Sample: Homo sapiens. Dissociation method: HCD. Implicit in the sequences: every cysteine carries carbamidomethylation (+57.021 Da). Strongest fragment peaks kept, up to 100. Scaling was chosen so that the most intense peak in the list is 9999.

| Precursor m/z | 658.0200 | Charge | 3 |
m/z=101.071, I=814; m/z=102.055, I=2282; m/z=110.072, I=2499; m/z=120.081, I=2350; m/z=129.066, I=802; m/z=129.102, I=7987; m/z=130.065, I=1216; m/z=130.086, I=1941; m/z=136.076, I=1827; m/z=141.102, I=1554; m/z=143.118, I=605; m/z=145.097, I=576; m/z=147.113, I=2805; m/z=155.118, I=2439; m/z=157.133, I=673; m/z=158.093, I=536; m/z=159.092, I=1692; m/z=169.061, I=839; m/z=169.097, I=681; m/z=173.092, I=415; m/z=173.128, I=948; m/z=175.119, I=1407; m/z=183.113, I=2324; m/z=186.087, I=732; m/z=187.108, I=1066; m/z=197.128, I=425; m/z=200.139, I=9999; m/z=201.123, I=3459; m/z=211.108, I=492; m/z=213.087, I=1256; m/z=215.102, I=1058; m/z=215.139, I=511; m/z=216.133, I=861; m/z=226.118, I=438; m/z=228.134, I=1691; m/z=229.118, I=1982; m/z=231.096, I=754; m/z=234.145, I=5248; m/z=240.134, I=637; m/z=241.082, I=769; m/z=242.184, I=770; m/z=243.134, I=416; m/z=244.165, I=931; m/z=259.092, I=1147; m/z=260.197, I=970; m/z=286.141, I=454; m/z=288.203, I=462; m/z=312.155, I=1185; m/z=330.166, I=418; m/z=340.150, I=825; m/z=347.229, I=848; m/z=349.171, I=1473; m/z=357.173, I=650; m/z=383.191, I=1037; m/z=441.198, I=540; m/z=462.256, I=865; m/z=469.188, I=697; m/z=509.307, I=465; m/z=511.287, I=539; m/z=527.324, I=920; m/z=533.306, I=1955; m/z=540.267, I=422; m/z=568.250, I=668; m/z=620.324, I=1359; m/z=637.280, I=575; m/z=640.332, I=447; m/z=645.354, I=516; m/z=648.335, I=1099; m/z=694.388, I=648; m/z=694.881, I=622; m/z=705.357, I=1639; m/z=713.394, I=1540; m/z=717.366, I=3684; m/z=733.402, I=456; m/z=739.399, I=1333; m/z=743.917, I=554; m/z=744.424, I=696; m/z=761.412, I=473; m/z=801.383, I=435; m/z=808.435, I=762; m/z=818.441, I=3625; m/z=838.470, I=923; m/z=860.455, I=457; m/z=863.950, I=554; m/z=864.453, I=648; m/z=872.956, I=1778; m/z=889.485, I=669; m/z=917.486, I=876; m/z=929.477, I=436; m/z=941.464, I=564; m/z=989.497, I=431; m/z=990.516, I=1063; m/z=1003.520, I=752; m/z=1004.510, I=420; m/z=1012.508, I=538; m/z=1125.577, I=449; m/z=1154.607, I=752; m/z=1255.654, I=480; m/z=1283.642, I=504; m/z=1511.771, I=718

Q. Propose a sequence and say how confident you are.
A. NIEEVLQRGEALSALDSK [0.99]

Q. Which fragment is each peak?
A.
y1 147.113
y2 234.145
y3 349.171
y4 462.256
y6 620.324
y7 733.402
y10 990.516
y14^2+ 743.917
y15^2+ 808.435
y16^2+ 872.956
b2 228.134
b3 357.173
y1-H2O 129.102
y1-NH3 130.086
y2-H2O 216.133
y16-H2O^2+ 863.950
b2-NH3 211.108
b3-NH3 340.150
b4-NH3 469.188
a2 200.139
imm(Q) 101.071
imm(E) 102.055
y14^2+ isotope 744.424
y16-H2O^2+ isotope 864.453